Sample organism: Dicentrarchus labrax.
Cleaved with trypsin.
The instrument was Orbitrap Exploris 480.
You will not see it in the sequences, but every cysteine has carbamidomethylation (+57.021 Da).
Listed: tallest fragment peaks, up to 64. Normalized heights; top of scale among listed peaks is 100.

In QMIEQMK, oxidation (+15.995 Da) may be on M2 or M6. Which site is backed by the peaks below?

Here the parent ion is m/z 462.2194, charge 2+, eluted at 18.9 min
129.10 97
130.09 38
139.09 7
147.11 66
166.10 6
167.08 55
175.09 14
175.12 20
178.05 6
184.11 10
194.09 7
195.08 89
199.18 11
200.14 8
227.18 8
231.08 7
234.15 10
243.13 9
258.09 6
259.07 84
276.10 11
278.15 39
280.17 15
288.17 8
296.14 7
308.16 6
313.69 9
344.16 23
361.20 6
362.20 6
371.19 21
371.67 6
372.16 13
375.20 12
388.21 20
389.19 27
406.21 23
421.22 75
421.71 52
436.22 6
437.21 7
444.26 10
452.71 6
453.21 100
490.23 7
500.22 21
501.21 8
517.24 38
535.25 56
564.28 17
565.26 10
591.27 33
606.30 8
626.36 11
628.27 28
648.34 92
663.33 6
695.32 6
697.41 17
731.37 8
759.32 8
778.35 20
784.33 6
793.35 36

The site turns out to be M2: QM(+15.99)IEQMK. With the modification on M2 there is a fit to y2+ at 278.15, y4+ at 535.25 and y5+ at 648.34; with it on M6 there is not.

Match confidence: 99%
Peak labels:
453.21 prec-H2O++
129.10 y1-H2O+
648.34 y5+
259.07 b2-NH3+
147.11 y1+
535.25 y4+
278.15 y2+
130.09 y1-NH3+
517.24 y4-H2O+
628.27 b5-H2O+
389.19 b3+
406.21 y3+
500.22 b4-H2O+
371.19 int IEQ
778.35 y6-NH3+
372.16 b3-NH3+
276.10 b2+
243.13 int IE
759.32 b6-H2O+
258.09 b2-H2O+